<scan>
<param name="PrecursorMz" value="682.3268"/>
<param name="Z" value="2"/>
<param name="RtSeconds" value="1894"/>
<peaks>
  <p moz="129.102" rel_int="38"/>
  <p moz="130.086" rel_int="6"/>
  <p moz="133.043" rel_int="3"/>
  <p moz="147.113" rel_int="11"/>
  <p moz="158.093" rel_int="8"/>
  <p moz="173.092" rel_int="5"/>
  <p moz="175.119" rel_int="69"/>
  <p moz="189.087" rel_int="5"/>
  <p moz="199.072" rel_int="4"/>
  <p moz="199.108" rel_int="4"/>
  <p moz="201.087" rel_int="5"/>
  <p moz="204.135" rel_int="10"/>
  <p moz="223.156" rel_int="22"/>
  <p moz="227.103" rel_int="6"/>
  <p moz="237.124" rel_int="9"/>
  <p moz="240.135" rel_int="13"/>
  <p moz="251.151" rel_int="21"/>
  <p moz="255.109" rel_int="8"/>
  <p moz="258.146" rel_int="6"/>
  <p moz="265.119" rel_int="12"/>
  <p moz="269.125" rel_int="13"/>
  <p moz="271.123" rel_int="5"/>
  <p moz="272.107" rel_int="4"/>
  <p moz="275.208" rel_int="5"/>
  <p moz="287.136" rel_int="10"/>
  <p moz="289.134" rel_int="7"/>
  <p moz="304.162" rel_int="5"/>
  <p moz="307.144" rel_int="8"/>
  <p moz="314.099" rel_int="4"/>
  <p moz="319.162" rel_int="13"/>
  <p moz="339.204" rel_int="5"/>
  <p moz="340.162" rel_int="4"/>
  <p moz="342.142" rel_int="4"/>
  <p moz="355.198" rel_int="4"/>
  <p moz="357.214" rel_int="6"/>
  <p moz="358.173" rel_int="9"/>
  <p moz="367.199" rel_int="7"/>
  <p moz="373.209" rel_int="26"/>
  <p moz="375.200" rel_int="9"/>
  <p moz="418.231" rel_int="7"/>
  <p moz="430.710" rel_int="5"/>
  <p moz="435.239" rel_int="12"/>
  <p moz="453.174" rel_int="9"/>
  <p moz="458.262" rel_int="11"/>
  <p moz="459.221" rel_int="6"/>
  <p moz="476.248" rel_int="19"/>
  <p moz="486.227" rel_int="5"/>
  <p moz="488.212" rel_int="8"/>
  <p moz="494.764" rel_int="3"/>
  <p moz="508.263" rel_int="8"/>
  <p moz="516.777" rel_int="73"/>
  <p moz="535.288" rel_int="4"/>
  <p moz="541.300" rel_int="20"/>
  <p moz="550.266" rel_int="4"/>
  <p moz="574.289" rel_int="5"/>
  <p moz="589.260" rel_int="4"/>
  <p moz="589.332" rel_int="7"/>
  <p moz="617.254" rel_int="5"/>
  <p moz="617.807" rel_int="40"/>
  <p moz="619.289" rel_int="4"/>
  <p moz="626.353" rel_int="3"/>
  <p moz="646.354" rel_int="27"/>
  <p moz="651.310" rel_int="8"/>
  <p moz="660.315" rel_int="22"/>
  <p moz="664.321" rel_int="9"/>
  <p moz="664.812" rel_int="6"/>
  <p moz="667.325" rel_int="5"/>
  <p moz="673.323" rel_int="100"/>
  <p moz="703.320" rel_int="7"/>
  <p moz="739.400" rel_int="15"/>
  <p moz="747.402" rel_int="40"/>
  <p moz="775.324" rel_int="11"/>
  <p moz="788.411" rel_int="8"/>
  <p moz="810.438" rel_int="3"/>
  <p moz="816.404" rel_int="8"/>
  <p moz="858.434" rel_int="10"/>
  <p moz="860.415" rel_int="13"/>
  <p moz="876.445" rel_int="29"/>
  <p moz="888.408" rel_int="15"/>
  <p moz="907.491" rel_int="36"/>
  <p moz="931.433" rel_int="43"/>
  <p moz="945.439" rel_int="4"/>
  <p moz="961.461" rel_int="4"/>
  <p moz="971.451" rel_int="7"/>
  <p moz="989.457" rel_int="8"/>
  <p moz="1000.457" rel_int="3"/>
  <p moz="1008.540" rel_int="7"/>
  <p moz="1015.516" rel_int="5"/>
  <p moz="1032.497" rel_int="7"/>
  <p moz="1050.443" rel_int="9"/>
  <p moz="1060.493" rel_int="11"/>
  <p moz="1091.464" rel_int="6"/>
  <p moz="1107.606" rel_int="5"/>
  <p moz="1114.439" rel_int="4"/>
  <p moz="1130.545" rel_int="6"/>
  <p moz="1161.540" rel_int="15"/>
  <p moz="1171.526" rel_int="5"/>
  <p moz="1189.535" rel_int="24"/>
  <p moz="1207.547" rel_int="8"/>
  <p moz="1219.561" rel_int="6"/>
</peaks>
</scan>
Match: ESDRETGITAER
Estimated confidence: secure
Elemental formula: C53H90N18O24
Monoisotopic mass: 1362.6375 Da
Share of listed intensity explained: 55%
Backbone bonds with an ion: 11 of 11
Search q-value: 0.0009
Taxon: Fusobacterium nucleatum
Neutral mass: 1362.639 Da
Matched peaks: 158.093 [y1-NH3], 173.092 [internal TA], 175.119 [y1], 189.087 [a2], 199.072 [b2-H2O], 201.087 [internal AE], 287.136 [y2-NH3], 304.162 [y2], 314.099 [b3-H2O], 358.173 [y3-NH3], 373.209 [internal TGIT], 375.200 [y3], 459.221 [y4-NH3], 476.248 [y4], 486.227 [b9-H2O 2+], 488.212 [b4], 508.263 [y9-NH3 2+], 516.777 [y9 2+], 574.289 [y10 2+], 589.260 [a5], 589.332 [y5], 617.254 [b5], 617.807 [y11 2+], 646.354 [y6], 673.323 [precursor-H2O 2+], 747.402 [y7], 775.324 [b7], 858.434 [y8-H2O], 860.415 [a8], 876.445 [y8], 888.408 [b8], 961.461 [a9], 971.451 [b9-H2O], 989.457 [b9], 1015.516 [y9-NH3], 1032.497 [a10], 1060.493 [b10], 1130.545 [y10-NH3], 1161.540 [a11], 1171.526 [b11-H2O], 1189.535 [b11]

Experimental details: The sample is from Fusobacterium nucleatum subsp. nucleatum ATCC 23726. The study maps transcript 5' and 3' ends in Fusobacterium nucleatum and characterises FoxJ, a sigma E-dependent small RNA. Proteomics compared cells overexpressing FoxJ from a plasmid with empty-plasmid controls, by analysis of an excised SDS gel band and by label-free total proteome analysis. Experimental condition: strain: ATCC 23726; material: cells; genome: NZ_CP028109.1. The protease here was trypsin. Instrument and fragmentation method: Orbitrap Fusion, HCD.